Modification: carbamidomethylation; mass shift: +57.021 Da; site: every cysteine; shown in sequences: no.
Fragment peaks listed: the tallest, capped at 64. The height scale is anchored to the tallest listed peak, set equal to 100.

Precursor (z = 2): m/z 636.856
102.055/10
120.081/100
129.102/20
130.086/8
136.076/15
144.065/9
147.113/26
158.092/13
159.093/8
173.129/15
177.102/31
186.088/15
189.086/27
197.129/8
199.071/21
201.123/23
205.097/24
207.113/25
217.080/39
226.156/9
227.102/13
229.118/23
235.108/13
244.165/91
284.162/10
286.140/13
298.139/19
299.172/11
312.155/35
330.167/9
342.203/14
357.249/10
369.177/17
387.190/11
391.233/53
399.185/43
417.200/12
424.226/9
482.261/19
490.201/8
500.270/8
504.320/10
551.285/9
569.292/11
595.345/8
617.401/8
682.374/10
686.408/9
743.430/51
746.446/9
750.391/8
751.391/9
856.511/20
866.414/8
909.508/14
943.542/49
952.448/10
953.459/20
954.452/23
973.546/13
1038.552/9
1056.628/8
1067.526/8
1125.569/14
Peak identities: 147.113 = y1 +K | 244.165 = y2 +P | 357.249 = y3 +I | 686.408 = y6 +DLT | 743.430 = y7 +G | 856.511 = y8 +I | 943.542 = y9 +S | 1056.628 = y10 +L | 217.080 = b2 +DT | 330.167 = b3 +L | 417.200 = b4 +S | 129.102 = y1-18 | 130.086 = y1-17 | 226.156 = y2-18 | 199.071 = b2-18 | 312.155 = b3-18 | 399.185 = b4-18 | 569.292 = b6-18 | 189.086 = a2 | 286.140 = int IGD | 387.190 = int GDLT
Sequences that fit:
1. DTLSIGDLTIPK [firm, 99%]
Elemental formula: C56H97N13O20
Monoisotopic mass: 1271.6973 Da
Cleavages seen: 8 of 11
Measured neutral mass: 1271.697 Da
Residues whose order the peaks leave open: D1-T2, D7-T9

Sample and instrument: Digestion of the proteins employed trypsin. Spectra were acquired by HCD fragmentation.